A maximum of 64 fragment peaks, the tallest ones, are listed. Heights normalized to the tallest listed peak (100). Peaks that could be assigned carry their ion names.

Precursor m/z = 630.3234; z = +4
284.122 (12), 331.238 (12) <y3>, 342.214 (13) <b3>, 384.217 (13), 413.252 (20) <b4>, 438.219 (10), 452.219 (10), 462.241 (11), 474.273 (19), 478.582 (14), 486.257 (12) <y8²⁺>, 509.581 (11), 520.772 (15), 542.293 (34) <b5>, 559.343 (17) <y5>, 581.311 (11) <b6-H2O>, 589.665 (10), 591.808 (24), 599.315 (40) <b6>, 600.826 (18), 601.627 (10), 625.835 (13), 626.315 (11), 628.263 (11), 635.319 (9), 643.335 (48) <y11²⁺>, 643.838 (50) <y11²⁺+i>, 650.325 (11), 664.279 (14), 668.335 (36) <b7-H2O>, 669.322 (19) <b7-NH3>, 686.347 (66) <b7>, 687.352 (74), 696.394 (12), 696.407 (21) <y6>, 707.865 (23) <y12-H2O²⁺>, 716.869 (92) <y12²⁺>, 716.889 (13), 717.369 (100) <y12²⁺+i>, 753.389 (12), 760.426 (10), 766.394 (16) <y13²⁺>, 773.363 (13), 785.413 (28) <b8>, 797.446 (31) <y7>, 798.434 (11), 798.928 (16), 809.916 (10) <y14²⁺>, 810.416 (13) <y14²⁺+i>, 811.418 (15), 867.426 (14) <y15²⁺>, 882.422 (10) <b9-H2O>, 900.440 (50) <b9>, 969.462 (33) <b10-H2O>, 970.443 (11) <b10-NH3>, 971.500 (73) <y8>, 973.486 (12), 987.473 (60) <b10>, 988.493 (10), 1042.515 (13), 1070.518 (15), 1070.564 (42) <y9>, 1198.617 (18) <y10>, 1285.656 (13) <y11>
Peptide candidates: {"KVNAEGSVDSVFSQVC[+71.0371]THLDALK": 0.99}
Modified residues: propionamide on C16
Precursor error: +4.4 ppm
Matched intensity: 69%
Cleavages seen: 17 of 22
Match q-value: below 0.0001
Species: Homo sapiens
Precursor neutral mass: 2517.264 Da
Order taken from the database: K1-N3, L19-D20, A21-K23

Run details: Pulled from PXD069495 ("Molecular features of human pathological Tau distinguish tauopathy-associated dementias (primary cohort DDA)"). The sample derives from Homo sapiens. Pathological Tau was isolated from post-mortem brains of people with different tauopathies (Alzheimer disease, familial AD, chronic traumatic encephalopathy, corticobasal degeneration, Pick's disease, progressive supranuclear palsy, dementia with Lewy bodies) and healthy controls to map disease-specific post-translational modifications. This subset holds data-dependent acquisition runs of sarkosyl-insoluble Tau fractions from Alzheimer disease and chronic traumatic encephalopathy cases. Conditions of this sample: material: cerebral cortex; clinical group: chronic traumatic encephalopathy; extract: sarkosyl-insoluble fraction. The enzyme used for digestion was trypsin. Instrument = timsTOF Pro.